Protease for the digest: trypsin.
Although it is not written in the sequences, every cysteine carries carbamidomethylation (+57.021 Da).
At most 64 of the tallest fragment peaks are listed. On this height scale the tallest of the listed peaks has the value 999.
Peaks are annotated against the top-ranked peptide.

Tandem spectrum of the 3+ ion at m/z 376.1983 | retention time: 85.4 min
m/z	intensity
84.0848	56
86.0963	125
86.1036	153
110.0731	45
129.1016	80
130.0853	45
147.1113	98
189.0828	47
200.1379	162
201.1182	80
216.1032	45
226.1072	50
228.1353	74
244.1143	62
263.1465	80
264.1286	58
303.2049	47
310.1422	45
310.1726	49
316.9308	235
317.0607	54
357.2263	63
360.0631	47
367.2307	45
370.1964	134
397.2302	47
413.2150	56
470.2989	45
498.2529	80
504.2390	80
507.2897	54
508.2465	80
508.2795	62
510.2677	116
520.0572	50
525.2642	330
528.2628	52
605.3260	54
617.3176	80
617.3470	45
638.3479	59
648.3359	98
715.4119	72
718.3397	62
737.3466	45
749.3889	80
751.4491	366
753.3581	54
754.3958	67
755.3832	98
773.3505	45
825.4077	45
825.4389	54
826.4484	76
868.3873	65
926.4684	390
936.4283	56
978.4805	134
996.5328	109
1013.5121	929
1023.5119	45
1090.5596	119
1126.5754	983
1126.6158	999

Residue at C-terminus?
It is lysine (K).

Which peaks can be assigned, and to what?
mz,ion
147.1113,y(1) +K
504.2390,y(4) +ENN
617.3176,y(5) +L
754.3958,y(6) +H
825.4077,y(7) +A
413.2150,y(7)++
926.4684,y(8) +T
1013.5121,y(9) +S
510.2677,b(5)
129.1016,y(1)-H2O
130.0853,y(1)-NH3
244.1143,y(4)-NH3++
737.3466,y(6)-NH3
498.2529,y(9)-H2O++
370.1964,prec-H2O+++
86.0963,imm(L/I)
110.0731,imm(H)

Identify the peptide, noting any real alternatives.
LSTAHLENNK - 99%

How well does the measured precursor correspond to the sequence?
Computed m/z 376.1999, giving -4.2 ppm error.

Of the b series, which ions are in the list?
b5.

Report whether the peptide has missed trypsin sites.
No site was missed.